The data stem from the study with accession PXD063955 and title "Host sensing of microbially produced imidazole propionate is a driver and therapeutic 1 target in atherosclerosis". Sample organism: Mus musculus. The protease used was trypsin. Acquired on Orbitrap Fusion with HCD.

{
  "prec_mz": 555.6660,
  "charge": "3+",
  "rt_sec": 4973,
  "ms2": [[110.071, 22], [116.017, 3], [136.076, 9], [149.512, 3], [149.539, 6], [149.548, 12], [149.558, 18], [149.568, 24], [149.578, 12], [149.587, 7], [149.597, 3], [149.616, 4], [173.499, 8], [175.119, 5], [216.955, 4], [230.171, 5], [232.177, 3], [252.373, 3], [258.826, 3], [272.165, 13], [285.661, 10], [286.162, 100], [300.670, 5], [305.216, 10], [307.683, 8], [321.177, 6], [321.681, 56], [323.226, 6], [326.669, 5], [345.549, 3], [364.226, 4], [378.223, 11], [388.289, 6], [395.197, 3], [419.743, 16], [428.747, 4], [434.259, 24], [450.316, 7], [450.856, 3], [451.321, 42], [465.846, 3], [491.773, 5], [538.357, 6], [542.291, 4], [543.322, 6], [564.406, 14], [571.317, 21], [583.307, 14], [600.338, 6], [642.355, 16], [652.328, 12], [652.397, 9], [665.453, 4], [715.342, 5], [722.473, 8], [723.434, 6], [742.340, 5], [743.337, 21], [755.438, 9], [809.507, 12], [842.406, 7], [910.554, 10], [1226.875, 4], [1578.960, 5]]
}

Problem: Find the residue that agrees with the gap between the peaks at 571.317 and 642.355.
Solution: A difference of 71.038 is observed; it matches alanine (A), residue mass 71.037.

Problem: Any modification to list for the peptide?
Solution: Yes, this peptide has a TMTpro tag on the N-terminus and a TMTpro tag on K10.

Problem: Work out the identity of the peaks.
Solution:
ion	m/z
y1	451.321
y2	564.406
y3	665.453
y4	722.473
y5	809.507
y6	910.554
b1	434.259
b2	571.317
b2(2+)	286.162
b3	642.355
b3(2+)	321.681
b4	755.438
b4(2+)	378.223
b5(2+)	428.747
b5-H2O(2+)	419.743
b7-H2O(2+)	491.773
b8-H2O(2+)	542.291
a2	543.322
imm(H)	110.071
cleaved tag	305.216

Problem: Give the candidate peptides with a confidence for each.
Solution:
1. (tmtpro)-EHALTSGTIK(tmtpro) (prob. 0.99)
Likely also present: (tmtpro)-DYC(cam)VTANSK(tmtpro), 3+, precursor 555.97. Ions: y2 538.357, b2 583.307, y3 652.397, y4 723.434, b3 743.337, b4 842.406